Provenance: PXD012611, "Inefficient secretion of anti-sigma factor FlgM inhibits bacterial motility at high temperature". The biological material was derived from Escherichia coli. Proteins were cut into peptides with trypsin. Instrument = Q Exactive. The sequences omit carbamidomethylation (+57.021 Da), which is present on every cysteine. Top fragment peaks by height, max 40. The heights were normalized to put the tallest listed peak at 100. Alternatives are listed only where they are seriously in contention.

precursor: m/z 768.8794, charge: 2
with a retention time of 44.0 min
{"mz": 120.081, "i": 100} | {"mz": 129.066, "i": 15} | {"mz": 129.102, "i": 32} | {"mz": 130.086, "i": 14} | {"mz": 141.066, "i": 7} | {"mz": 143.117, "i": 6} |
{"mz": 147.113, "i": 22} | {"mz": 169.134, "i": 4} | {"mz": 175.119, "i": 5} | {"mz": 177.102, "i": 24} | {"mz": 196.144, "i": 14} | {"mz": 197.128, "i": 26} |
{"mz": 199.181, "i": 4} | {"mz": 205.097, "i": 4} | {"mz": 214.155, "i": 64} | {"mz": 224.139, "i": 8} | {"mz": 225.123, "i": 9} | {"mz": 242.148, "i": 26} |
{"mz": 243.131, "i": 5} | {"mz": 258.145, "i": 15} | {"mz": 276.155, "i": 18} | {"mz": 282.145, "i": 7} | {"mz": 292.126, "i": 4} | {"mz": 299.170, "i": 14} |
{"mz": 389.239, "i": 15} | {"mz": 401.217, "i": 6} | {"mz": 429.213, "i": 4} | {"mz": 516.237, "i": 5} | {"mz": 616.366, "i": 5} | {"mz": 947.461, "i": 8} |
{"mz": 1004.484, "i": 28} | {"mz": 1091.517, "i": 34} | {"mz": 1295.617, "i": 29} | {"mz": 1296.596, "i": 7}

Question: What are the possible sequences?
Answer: QLGFSGSDEQVLEK - 99%

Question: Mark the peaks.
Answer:
ion	m/z
y1	147.113
y2	276.155
y3	389.239
y5	616.366
y8	947.461
y9	1004.484
y10	1091.517
y12	1295.617
b2	242.148
b3	299.170
y1-H2O	129.102
y1-NH3	130.086
y2-H2O	258.145
b2-H2O	224.139
b2-NH3	225.123
b3-NH3	282.145
b4-NH3	429.213
b5-NH3	516.237
a2	214.155
int(GF-CO)	177.102
int(GF)	205.097
int(LE)	243.131
int(GFS)	292.126
imm(F)	120.081

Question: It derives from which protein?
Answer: N-succinylarginine dihydrolase (astB, Q7ADE7), residues 75 to 88.

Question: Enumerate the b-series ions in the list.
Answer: b2 and b3.

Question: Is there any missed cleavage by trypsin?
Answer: Zero missed sites.

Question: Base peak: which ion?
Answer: m/z 120.081 is labelled imm(F), which refers to the immonium ion of phenylalanine.